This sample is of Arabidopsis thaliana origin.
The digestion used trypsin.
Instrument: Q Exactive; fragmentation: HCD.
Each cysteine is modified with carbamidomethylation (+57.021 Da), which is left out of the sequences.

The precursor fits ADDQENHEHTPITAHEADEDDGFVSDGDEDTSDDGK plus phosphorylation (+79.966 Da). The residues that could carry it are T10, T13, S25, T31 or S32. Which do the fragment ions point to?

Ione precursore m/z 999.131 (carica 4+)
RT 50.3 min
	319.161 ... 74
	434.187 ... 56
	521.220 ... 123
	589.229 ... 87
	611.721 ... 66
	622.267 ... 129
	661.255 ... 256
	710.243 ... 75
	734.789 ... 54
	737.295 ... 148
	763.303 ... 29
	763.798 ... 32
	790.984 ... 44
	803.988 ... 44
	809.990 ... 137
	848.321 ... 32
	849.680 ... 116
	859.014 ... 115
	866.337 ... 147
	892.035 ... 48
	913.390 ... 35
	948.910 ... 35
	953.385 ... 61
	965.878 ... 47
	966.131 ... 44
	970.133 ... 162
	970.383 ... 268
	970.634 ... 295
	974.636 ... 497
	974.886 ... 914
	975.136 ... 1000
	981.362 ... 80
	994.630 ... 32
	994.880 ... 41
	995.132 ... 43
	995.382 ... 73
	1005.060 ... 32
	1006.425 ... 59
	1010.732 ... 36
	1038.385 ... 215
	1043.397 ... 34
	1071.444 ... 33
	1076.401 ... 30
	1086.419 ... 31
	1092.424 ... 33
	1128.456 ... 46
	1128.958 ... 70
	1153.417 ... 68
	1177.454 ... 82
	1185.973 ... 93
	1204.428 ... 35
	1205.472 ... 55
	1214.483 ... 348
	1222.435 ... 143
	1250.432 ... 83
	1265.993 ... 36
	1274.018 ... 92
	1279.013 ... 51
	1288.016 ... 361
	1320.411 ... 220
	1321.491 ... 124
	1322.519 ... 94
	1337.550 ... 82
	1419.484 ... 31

Judged by y7 at 737.295, y8 at 866.337 and y10 at 1038.385, the fit is to S25 and not to T31. Fits S25, not S32: y7 at 737.295, y8 at 866.337 and y10 at 1038.385. The fragment evidence, b22++ at 1214.483, b23++ at 1288.016 and y12 at 1320.411, agrees with S25 but not with T13. The modified residue is S25: ADDQENHEHTPITAHEADEDDGFVS(+79.97)DGDEDTSDDGK.

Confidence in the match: 0.99
Interpreted peaks: y3 (319.161), y4 (434.187), y5 (521.220), b10++ (589.229), y12-H3PO4++ (611.721), y6 (622.267), y13-H3PO4++ (661.255), y13++ (710.243), y14-H3PO4++ (734.789), y7 (737.295), y15-H3PO4++ (763.303), y15-H3PO4++ 13C (763.798), b21+++ (790.984), b22+++ (809.990), y8-H2O (848.321), b23+++ (859.014), y8 (866.337), b24+++ (892.035), b16++ (913.390), b17++ (948.910), precursor-H3PO4++++ (974.636), precursor-H3PO4++++ 13C (974.886), precursor-H3PO4++++ 13C2 (975.136), y9 (981.362), precursor-H2O++++ (994.630), precursor-NH3++++ (994.880), precursor-NH3++++ 13C (995.132), precursor-NH3++++ 13C2 (995.382), b27+++ (1005.060), b18++ (1006.425), y10 (1038.385), b28+++ (1043.397), b9 (1076.401), b20++ (1128.456), b20++ 13C (1128.958), y11 (1153.417), b10 (1177.454), b21++ (1185.973), b22-H2O++ (1205.472), b22++ (1214.483), y12-H3PO4 (1222.435), b23-H2O++ (1279.013), b23++ (1288.016), y12 (1320.411), b24++ (1337.550), y13 (1419.484)